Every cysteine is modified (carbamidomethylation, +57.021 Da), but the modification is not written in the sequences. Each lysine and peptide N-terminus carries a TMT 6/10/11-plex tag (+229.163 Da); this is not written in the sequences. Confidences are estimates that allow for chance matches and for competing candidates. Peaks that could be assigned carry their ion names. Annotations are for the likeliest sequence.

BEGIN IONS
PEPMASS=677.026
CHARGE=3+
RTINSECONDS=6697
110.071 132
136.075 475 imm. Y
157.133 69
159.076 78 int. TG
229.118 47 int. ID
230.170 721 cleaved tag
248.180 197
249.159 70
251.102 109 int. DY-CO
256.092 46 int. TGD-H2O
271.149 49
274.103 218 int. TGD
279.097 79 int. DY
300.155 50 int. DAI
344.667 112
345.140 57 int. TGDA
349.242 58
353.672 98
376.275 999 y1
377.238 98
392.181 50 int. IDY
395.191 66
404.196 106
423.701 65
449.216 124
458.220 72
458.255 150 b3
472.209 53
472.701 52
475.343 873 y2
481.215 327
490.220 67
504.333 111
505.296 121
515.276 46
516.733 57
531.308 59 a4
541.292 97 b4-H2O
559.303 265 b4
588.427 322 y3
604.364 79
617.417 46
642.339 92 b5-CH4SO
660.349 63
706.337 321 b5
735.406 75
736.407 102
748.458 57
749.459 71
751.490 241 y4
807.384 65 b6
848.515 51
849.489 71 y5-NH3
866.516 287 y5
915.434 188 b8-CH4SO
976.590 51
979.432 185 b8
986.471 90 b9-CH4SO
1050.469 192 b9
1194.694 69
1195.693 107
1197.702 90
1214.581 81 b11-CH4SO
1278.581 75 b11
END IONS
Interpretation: GGNTM(+15.99)TGDAIDYLVK
How sure: very strong
Mods: oxidation on M5; Chemical formula: C82[13C]8H147N19[15N]2O29S; Theoretical neutral mass: 2028.0603 Da; Matched intensity: 69%; Bond coverage: 11 of 14; Source protein: Collagen alpha-1(XII) chain (Col12a1, Q60847); Protein positions: 214-228; Taxon: Mus musculus; Observed mass: 2028.056 Da; Residues the ladder does not order: G1-N3, G7-D8
Likely also present: FQVMIQK (2+), giving y2 at 504.333; b2 at 505.296; b3 at 604.364; y3 at 617.417; b4 at 735.406; y4 at 748.458

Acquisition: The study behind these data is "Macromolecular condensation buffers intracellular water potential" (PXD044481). The sample was obtained from Mus musculus. The sample: material: primary lung fibroblasts; tmt channels: control, hypoosmotic, hyperosmotic, low temperature, high temperature (duplicates) mixed in one run. Proteins were cut into peptides with trypsin. Run on Q Exactive, fragmented with HCD.